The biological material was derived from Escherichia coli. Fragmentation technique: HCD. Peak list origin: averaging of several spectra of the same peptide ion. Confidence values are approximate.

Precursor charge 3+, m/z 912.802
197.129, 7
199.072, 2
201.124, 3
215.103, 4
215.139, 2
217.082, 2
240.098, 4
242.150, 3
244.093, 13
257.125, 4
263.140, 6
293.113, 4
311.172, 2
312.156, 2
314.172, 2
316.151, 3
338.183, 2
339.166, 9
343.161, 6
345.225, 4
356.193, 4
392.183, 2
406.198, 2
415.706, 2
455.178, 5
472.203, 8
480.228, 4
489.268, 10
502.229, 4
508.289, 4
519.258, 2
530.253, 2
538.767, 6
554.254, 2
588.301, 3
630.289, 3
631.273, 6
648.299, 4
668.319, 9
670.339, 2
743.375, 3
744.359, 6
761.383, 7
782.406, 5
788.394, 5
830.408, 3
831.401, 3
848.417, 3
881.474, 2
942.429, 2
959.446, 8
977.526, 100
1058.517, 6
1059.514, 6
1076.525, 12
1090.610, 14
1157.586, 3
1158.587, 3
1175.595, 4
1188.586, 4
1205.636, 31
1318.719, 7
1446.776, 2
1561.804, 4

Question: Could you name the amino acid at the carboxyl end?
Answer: R = arginine.

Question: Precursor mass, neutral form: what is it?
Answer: From (m/z − 1.00728) × 3 we get 2735.384 Da.

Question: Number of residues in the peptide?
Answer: 23 residues long.

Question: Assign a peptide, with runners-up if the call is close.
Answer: QQVYELSEVVDQLDIPVLC[Carbamidomethyl]YGLR
Est. probability: 0.99
Runners-up: none

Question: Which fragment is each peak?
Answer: 197.129 [int. PV] | 199.072 [int. SE-H2O] | 201.124 [int. LS] | 215.103 [int. VD] | 217.082 [int. SE] | 240.098 [b2-NH3+] | 242.150 [int. QL] | 244.093 [int. DQ] | 257.125 [b2+] | 263.140 [int. VY] | 293.113 [int. YE] | 314.172 [int. VVD] | 316.151 [int. SEV] | 338.183 [b3-H2O+] | 339.166 [b3-NH3+] | 343.161 [int. VDQ] | 345.225 [y3+] | 356.193 [b3+] | 392.183 [int. VYE] | 406.198 [int. YEL] | 472.203 [int. DQLD] | 489.268 [y8++] | 502.229 [b4-NH3+] | 508.289 [y4+] | 519.258 [b4+] | 630.289 [b5-H2O+] | 631.273 [b5-NH3+] | 648.299 [b5+] | 668.319 [y5+] | 743.375 [b6-H2O+] | 744.359 [b6-NH3+] | 761.383 [b6+] | 830.408 [b7-H2O+] | 831.401 [b7-H2O+ isotope] | 848.417 [b7+] | 959.446 [b8-H2O+] | 977.526 [y8+] | 1058.517 [b9-H2O+] | 1059.514 [b9-H2O+ isotope] | 1076.525 [b9+] | 1090.610 [y9+] | 1157.586 [b10-H2O+] | 1158.587 [b10-H2O+ isotope] | 1175.595 [b10+] | 1205.636 [y10+] | 1318.719 [y11+] | 1446.776 [y12+] | 1561.804 [y13+]